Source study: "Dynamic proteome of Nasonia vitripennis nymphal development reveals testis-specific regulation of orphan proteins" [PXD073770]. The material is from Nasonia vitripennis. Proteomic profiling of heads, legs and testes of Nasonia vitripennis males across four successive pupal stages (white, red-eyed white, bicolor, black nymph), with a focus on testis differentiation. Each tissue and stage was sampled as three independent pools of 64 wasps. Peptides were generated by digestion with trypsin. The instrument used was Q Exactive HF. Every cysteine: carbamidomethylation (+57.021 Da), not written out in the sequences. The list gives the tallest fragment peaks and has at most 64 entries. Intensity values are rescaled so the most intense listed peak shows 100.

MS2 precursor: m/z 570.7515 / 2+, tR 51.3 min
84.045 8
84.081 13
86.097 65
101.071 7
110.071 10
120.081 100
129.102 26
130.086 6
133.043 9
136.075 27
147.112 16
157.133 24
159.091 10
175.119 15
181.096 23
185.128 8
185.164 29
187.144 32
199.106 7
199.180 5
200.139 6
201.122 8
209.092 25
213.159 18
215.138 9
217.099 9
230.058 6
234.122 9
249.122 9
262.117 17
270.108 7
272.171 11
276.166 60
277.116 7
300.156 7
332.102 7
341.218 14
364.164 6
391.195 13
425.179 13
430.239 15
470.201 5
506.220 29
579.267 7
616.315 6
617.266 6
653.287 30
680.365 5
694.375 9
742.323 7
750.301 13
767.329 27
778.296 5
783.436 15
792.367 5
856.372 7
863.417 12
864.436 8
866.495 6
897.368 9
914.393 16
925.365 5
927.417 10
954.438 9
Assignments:
120.081 immonium F
276.166 y2
653.287 y5
506.220 y4
767.329 y6
209.092 b2-18
914.393 y7
175.119 y1
750.301 b6
391.195 y3
897.368 y7-17
84.045 immonium E-18
199.106 a2
617.266 b5-18
470.201 b4-18
First choice: EPFNFDDTR
ID confidence: 0.99
PTMs: none | Theoretical neutral mass: 1139.4884 Da | Intensity explained: 37% | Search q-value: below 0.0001 | Neutral mass: 1139.488 Da | Residues whose order the peaks leave open: E1-P2